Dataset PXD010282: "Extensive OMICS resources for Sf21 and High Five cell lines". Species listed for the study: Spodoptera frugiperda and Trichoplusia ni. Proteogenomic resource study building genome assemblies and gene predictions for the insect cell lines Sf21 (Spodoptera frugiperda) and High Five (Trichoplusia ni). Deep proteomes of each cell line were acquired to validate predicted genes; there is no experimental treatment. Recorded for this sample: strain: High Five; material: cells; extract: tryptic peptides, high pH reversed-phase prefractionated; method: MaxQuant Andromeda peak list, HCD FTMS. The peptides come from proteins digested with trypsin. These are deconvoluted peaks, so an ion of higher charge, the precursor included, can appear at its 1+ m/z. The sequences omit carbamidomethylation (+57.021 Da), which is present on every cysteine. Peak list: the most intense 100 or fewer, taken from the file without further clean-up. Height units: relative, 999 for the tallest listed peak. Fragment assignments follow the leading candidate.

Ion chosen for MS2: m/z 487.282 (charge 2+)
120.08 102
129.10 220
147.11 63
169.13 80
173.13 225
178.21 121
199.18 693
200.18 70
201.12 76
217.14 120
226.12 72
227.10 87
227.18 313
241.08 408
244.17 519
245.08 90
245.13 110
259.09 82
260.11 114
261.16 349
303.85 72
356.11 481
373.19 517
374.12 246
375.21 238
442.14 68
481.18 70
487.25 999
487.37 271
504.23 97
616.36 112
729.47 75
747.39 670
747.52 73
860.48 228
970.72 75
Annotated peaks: 199.18 a2 | 747.39 y6 | 244.17 y2 | 373.19 internal-LMQ | 227.18 b2 | 375.21 y3 | 860.48 y7 | 129.10 y1-H2O | 217.14 internal-LM-CO | 260.11 internal-MQ | 616.36 y5 | 245.13 internal-LM | 504.23 internal-MQLM | 200.18 a2 isotope | 147.11 y1
Best hit: LLMQLMPK
Assignment confidence: 0.99
Mods: none | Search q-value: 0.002 | Order not shown by the fragments: Q4-L5